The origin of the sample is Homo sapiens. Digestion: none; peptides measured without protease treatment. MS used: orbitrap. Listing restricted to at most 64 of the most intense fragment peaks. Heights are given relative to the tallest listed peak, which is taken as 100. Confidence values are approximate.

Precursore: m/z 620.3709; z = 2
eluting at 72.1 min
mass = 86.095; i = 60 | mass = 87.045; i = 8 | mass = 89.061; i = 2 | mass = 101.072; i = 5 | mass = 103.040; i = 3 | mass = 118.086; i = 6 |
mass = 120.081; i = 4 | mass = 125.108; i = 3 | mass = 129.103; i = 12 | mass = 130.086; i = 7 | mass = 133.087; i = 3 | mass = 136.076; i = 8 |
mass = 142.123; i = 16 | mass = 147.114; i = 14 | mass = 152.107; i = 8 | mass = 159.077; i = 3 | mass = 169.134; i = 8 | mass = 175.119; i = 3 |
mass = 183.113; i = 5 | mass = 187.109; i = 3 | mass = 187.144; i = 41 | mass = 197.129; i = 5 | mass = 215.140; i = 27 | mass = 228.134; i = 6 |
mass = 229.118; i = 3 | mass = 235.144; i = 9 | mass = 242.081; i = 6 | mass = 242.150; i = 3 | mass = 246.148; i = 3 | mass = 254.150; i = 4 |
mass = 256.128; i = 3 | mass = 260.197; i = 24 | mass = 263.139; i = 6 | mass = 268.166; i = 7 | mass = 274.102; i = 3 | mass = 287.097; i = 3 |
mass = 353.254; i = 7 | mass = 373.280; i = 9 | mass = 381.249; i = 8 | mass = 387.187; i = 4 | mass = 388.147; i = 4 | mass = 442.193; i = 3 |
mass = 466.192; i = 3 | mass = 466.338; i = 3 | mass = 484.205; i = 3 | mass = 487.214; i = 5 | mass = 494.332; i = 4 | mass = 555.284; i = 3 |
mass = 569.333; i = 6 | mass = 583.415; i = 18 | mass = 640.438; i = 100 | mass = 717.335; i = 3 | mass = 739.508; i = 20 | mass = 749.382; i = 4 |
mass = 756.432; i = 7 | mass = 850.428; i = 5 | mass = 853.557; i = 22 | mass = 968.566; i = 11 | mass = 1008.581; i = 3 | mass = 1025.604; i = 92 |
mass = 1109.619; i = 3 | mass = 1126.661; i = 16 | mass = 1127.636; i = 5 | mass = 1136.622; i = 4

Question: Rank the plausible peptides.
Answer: {"LTGDNVGPLILK": 0.99}

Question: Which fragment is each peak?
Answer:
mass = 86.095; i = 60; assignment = Imm-L/I | mass = 87.045; i = 8; assignment = unknown | mass = 89.061; i = 2; assignment = unknown | mass = 101.072; i = 5; assignment = unknown | mass = 103.040; i = 3; assignment = unknown | mass = 118.086; i = 6; assignment = unknown |
mass = 120.081; i = 4; assignment = unknown | mass = 125.108; i = 3; assignment = unknown | mass = 129.103; i = 12; assignment = y1-H2O | mass = 130.086; i = 7; assignment = y1-NH3 | mass = 133.087; i = 3; assignment = unknown | mass = 136.076; i = 8; assignment = unknown |
mass = 142.123; i = 16; assignment = unknown | mass = 147.114; i = 14; assignment = y1 | mass = 152.107; i = 8; assignment = unknown | mass = 159.077; i = 3; assignment = int. TG | mass = 169.134; i = 8; assignment = unknown | mass = 175.119; i = 3; assignment = unknown |
mass = 183.113; i = 5; assignment = unknown | mass = 187.109; i = 3; assignment = unknown | mass = 187.144; i = 41; assignment = a2 | mass = 197.129; i = 5; assignment = b2-H2O | mass = 215.140; i = 27; assignment = b2 | mass = 228.134; i = 6; assignment = unknown |
mass = 229.118; i = 3; assignment = unknown | mass = 235.144; i = 9; assignment = unknown | mass = 242.081; i = 6; assignment = unknown | mass = 242.150; i = 3; assignment = unknown | mass = 246.148; i = 3; assignment = unknown | mass = 254.150; i = 4; assignment = b3-H2O |
mass = 256.128; i = 3; assignment = unknown | mass = 260.197; i = 24; assignment = y2 | mass = 263.139; i = 6; assignment = unknown | mass = 268.166; i = 7; assignment = int. GPL | mass = 274.102; i = 3; assignment = int. TGD | mass = 287.097; i = 3; assignment = int. GDN |
mass = 353.254; i = 7; assignment = unknown | mass = 373.280; i = 9; assignment = y3 | mass = 381.249; i = 8; assignment = int. GPLI | mass = 387.187; i = 4; assignment = b4 | mass = 388.147; i = 4; assignment = int. TGDN | mass = 442.193; i = 3; assignment = unknown |
mass = 466.192; i = 3; assignment = unknown | mass = 466.338; i = 3; assignment = unknown | mass = 484.205; i = 3; assignment = b5-NH3 | mass = 487.214; i = 5; assignment = unknown | mass = 494.332; i = 4; assignment = unknown | mass = 555.284; i = 3; assignment = unknown |
mass = 569.333; i = 6; assignment = unknown | mass = 583.415; i = 18; assignment = y5 | mass = 640.438; i = 100; assignment = y6 | mass = 717.335; i = 3; assignment = unknown | mass = 739.508; i = 20; assignment = y7 | mass = 749.382; i = 4; assignment = unknown |
mass = 756.432; i = 7; assignment = unknown | mass = 850.428; i = 5; assignment = b9-NH3 | mass = 853.557; i = 22; assignment = y8 | mass = 968.566; i = 11; assignment = y9 | mass = 1008.581; i = 3; assignment = y10-NH3 | mass = 1025.604; i = 92; assignment = y10 |
mass = 1109.619; i = 3; assignment = y11-NH3 | mass = 1126.661; i = 16; assignment = y11 | mass = 1127.636; i = 5; assignment = unknown | mass = 1136.622; i = 4; assignment = unknown

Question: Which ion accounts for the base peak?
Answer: You are looking at y6 at m/z 640.438, which corresponds to the last 6 residues (GPLILK), charge 1+.

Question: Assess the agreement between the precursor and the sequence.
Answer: theoretical_mz=620.3690; error=+3.1 ppm.

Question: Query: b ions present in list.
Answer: b2 and b4.

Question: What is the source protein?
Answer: CDGSH iron-sulfur domain-containing protein 2 (CISD2, Q8N5K1), residues 120 to 131.